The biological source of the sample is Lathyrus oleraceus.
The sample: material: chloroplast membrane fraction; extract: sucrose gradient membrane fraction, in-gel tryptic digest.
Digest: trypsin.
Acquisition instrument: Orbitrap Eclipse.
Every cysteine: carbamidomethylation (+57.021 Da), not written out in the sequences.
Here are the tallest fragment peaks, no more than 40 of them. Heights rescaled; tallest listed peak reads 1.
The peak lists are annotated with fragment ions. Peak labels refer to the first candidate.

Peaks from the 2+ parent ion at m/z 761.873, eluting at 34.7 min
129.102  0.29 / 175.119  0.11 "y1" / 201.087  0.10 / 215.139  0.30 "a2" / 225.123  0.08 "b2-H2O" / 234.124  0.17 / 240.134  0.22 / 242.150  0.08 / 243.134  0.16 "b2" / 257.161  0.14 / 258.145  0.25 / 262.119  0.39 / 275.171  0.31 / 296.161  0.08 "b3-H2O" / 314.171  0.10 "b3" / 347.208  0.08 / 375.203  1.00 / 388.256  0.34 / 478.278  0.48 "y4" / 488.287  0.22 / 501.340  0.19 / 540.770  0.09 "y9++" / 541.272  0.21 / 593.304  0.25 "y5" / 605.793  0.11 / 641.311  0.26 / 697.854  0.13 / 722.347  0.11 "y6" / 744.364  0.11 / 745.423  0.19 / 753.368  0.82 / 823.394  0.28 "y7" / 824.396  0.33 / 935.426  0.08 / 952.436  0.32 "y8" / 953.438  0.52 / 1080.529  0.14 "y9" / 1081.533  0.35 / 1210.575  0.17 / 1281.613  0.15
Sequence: ELAEKETEN[+0.9840]GVFR
Certainty: 99%
Calculated monoisotopic mass: 1521.7311 Da
Share of listed intensity explained: 26%
Bonds covered: 9 of 12
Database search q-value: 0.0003
Organism: Pisum sativum
Observed mass: 1521.731 Da
Order taken from the database: E1-L2, G10-F12